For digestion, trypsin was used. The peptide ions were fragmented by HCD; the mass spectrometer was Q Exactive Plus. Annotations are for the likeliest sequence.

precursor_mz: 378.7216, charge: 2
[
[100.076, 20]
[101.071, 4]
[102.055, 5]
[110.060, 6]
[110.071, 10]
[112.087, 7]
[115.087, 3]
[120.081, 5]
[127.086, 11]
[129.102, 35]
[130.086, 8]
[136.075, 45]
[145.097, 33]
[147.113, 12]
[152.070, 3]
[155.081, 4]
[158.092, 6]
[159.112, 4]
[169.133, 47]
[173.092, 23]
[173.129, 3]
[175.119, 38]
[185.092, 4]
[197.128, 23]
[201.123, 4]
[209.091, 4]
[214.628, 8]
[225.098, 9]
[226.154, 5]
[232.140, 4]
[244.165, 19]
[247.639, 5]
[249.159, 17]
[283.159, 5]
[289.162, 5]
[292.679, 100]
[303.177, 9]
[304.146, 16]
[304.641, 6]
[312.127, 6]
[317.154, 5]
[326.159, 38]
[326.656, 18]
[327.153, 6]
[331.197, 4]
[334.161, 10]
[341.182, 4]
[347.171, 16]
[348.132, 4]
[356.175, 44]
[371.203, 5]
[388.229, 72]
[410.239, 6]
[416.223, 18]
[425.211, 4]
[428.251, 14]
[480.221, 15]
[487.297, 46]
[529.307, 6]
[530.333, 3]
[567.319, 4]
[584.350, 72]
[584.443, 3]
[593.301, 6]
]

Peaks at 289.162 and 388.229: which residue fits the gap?
A residue mass of 99.068, that of valine (V), matches the observed gap of 99.067.

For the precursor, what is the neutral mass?
Mass (neutral) 755.429 Da, computed as (m/z − 1.00728) × 2.

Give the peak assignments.
292.679,y5++
584.350,y5
388.229,y3
169.133,internal PV-CO
487.297,y4
175.119,y1
145.097,a2
173.092,b2
197.128,internal PV
112.087,Imm-R-NH3
158.092,y1-NH3
410.239,internal PVVN
289.162,y2
371.203,y3-NH3
567.319,y5-NH3
155.081,b2-H2O

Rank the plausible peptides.
ATPVVNR 95%

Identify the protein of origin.
5-methyltetrahydropteroyltriglutamate--homocysteine S-methyltransferase (Mp_1g04570, A0AAF6ALH6), residues 493 to 499 (not unique: other genes encoding it, 1).

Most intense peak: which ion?
m/z 292.679 is identified as y5++, representing the last 5 residues (PVVNR), charge 2+.

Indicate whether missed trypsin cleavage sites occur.
The peptide contains none.